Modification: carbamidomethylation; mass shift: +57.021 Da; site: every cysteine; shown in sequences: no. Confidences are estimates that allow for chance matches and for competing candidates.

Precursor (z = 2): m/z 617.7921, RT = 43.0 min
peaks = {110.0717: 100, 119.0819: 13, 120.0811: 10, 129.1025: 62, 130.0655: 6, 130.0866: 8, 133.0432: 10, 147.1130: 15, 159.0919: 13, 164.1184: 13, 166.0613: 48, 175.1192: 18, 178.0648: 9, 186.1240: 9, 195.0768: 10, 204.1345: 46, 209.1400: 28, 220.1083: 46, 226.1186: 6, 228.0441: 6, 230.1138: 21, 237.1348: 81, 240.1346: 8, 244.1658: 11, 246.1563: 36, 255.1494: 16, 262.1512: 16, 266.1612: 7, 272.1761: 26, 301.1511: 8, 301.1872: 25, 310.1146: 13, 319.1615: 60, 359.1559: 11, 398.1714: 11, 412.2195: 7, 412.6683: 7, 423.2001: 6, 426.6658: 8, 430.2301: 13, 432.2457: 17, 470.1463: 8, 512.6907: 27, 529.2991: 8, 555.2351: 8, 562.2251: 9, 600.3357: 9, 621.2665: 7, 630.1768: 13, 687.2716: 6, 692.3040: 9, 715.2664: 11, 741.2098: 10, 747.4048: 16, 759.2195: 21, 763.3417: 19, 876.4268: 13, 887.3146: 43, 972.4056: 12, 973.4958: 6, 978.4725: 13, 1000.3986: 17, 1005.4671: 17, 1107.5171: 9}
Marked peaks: 175.1192 -> y1, 230.1138 -> b2, 246.1563 -> y2, 359.1559 -> b3, 621.2665 -> y5, 692.3040 -> y6, 763.3417 -> y7, 876.4268 -> y8, 972.4056 -> b9-NH3, 1005.4671 -> y9
Candidates, best first:
  TQELAAMEDAR, probability 0.90
Elemental formula: C49H83N15O20S
Calculated monoisotopic mass: 1233.5660 Da
Explained intensity: 14%
Protein match: Pleckstrin homology-like domain family B member 2 (Phldb2, Q8K1N2)
Location: 580-590
Taxon: Mus musculus
Neutral mass: 1233.570 Da
Stretches of unproven order: T1-Q2, M7-D9

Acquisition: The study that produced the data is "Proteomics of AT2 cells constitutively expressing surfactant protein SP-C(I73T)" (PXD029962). The sample comes from Mus musculus. Sample details: strain: C57BL/6J; material: isolated lung alveolar type 2 cells; genotype: Sftpc I73T knock-in (I73T/CreERT). Enzymatic digestion was performed using trypsin. Instrument = Q Exactive HF; fragmentation = HCD.